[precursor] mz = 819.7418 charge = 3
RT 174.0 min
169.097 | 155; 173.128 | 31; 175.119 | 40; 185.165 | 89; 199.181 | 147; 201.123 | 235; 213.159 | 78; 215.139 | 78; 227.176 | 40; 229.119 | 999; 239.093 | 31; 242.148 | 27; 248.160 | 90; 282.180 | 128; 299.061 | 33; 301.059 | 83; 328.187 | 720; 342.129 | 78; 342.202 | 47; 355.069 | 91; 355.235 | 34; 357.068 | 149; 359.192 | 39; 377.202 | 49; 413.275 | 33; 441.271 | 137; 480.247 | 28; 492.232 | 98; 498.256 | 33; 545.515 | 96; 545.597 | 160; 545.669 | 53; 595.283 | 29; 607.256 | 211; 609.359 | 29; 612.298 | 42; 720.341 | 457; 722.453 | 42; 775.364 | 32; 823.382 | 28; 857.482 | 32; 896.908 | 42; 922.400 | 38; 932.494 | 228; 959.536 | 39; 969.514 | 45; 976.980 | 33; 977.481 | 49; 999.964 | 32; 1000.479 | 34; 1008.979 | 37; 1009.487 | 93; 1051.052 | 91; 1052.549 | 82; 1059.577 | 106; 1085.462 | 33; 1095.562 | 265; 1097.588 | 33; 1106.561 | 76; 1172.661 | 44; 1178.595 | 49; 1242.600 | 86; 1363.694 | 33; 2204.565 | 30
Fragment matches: 248.160 = y2 +TK, 377.202 = y3 +E, 492.232 = y4 +D, 607.256 = y5 +D, 720.341 = y6 +I, 932.494 = y8 +LV, 1095.562 = y9 +Y, 1242.600 = y10 +M[Oxidation], 1008.979 = y17 2+, 229.119 = b2 +VE, 328.187 = b3 +V, 441.271 = b4 +L, 609.359 = b6 +PA, 722.453 = b7 +L, 1052.549 = b10 +TDN, 359.192 = y3-H2O, 1178.595 = y10-CH4SO, 976.980 = y17-CH4SO 2+, 999.964 = y17-H2O 2+, 1000.479 = y17-NH3 2+, 1106.561 = y19-NH3 2+, 201.123 = a2, 413.275 = a4, 169.097 = int. PA, 185.165 = int. VL-CO, 213.159 = int. VL, 215.139 = int. LT, 282.180 = int. LPA, 342.202 = int. EVL, 498.256 = int. PALTD, 612.298 = int. PALTDN, 977.481 = y17-CH4SO 2+ isotope
Candidate: VEVLPALTDNYM[Oxidation]YLVIDDETK [0.99]
Calculated monoisotopic mass: 2456.2033 Da
Bonds covered: 14 of 20
From protein: Hydroxyacylglutathione hydrolase, mitochondrial (HAGH, Q16775)
Residues: 51-71
Organism: Homo sapiens
Neutral mass: 2456.204 Da

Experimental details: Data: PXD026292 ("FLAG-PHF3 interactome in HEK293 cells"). The sample material stems from Homo sapiens. The study identifies PHF3 as a reader of the phosphorylated RNA polymerase II C-terminal domain and a regulator of transcription and mRNA stability. This dataset maps the PHF3 interactome: FLAG-tagged PHF3 was transiently expressed in HEK293T cells and immunoprecipitated with anti-FLAG beads, with empty-vector immunoprecipitations as controls, across several independent experiments. Sample details: strain: HEK293T; material: cells (anti-FLAG immunoprecipitate); treatment: empty vector control; time: 48 h after transfection; extract: glycine eluate, trypsin digest. The enzyme used for digestion was trypsin. Fragment spectra were generated by HCD and measured on Q Exactive.